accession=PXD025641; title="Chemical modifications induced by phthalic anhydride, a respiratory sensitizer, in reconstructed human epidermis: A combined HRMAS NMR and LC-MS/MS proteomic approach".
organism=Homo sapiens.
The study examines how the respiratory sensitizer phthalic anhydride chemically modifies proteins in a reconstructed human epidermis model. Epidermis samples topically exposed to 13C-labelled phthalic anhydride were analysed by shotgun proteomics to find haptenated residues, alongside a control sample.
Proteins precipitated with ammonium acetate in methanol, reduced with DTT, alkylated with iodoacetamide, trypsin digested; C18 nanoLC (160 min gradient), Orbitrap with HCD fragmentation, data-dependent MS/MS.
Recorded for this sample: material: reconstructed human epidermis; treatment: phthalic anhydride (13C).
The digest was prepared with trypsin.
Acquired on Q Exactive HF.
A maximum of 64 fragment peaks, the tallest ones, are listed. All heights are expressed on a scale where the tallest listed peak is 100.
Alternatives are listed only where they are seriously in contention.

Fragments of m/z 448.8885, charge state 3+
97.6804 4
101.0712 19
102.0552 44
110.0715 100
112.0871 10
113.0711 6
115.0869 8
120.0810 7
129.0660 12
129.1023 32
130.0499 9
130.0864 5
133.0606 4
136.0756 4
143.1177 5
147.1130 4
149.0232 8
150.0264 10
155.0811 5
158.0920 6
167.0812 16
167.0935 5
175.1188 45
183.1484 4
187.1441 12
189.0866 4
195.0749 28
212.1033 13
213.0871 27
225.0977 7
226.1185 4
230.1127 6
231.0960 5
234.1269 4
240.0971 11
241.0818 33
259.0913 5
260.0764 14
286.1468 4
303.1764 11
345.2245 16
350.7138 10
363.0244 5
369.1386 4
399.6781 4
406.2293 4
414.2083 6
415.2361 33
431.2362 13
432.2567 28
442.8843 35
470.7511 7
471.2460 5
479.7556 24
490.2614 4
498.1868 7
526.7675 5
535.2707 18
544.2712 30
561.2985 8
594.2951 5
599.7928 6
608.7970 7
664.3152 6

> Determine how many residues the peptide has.
A total of 10 residues.

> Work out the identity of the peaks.
175.1188 [y1 +R]; 303.1764 [y2 +Q]; 431.2362 [y3 +Q]; 350.7138 [y5^2 +RL]; 415.2361 [y6^2 +E]; 479.7556 [y7^2 +E]; 544.2712 [y8^2 +E]; 608.7970 [y9^2 +E]; 158.0920 [y1-17]; 286.1468 [y2-17]; 414.2083 [y3-17]; 406.2293 [y6-18^2]; 470.7511 [y7-18^2]; 471.2460 [y7-17^2]; 535.2707 [y8-18^2]; 599.7928 [y9-18^2]; 240.0971 [b2-18]; 241.0818 [b2-17]; 369.1386 [b3-18]; 498.1868 [b4-18]; 101.0712 [a1]; 230.1127 [a2]; 442.8843 [precursor-18^3]; 231.0960 [int(EE-28)]; 259.0913 [int(EE)]; 102.0552 [Imm-E]; 112.0871 [Imm-R-17]

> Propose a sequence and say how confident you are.
1) QEEEERLQQR (confidence 99%)

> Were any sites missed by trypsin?
Cleavage did not occur after R6; the total is 1.

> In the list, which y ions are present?
y1, y2, y3, y5, y6, y7, y8 and y9.

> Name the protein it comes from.
Trichohyalin (TCHH, Q07283), residues 522 to 531.

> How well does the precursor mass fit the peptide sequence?
The m/z should be 448.8883 in theory, so the error is +0.5 ppm.